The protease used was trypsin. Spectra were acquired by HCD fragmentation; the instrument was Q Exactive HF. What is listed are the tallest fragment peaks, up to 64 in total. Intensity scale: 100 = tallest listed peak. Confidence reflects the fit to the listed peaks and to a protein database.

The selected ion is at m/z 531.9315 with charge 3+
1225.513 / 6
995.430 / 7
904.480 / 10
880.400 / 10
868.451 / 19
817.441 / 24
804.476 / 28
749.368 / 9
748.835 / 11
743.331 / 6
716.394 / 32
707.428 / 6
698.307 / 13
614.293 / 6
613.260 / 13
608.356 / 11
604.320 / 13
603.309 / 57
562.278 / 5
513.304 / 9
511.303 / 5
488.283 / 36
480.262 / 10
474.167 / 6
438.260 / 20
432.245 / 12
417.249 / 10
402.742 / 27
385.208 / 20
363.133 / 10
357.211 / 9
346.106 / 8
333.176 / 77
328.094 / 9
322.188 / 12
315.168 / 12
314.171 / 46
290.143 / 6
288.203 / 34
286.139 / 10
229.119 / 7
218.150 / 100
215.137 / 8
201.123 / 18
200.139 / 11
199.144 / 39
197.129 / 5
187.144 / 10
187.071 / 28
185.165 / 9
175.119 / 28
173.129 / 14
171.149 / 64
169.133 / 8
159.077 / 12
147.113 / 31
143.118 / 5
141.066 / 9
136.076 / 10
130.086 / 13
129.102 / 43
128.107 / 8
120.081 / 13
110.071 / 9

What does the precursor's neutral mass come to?
(m/z − 1.00728) × 3 = 1592.773 Da.

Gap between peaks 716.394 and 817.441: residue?
A difference of 101.047 is observed; it matches threonine (T), residue mass 101.048.

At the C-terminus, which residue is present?
Arginine (R)

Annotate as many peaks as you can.
mz,ion
175.119,y1
288.203,y2
417.249,y3
488.283,y4
603.309,y5
716.394,y6
817.441,y7
904.480,y8
199.144,b2
171.149,a2
314.171,int AEI
363.133,int SM[+15.9949]Q

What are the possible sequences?
VVESM[+15.9949]QSTLDAEIR
Probability: 99%
Likely interfering peptide: VTGLTEDHEYEFR [z=3] - b2 201.123, y2 322.188, y4 614.293, y5 743.331, y6 880.400, y9 1225.513